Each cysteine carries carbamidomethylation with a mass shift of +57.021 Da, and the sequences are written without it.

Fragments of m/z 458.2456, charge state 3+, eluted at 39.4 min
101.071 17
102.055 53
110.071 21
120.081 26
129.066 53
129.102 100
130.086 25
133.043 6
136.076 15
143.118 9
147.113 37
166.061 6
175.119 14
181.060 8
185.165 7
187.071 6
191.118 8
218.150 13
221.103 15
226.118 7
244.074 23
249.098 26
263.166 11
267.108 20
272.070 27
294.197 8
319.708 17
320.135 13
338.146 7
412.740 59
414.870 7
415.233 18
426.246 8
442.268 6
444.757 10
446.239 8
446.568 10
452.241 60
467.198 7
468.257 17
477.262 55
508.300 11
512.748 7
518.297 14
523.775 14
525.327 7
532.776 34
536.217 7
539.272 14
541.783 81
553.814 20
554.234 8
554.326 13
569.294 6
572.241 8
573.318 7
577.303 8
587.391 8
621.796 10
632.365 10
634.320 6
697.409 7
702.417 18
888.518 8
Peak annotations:
147.113 y1 +K
218.150 y2 +A
587.391 y5 +KQI
294.197 y5 2+
702.417 y6 +D
888.518 y8 +SV
444.757 y8 2+
518.297 y9 2+ +F
553.814 y10 2+ +A
415.233 y11 3+ +H
267.108 b2 +EH
338.146 b3 +A
572.241 b5 +FS
129.102 y1-H2O
130.086 y1-NH3
442.268 y4-NH3
249.098 b2-H2O
320.135 b3-H2O
467.198 b4-H2O
554.234 b5-H2O
512.748 b9-H2O 2+
569.294 b10-H2O 2+
102.055 a1
452.241 parent-H2O 3+
101.071 Q immonium
110.071 H immonium
120.081 F immonium
Sequence: EHAFSVDKQIAK (prob. 99%)
Modified residues: none
Molecular formula: C61H97N17O19
Calculated mass: 1371.7147 Da
Precursor mass error: +0.2 ppm
Backbone bonds with an ion: 9 of 11
Measured neutral mass: 1371.715 Da
Specificity: one end was not made by the enzyme

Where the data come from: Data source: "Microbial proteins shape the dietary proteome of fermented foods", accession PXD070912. Proteins were digested with trypsin. Instrument: Orbitrap Exploris 480, HCD.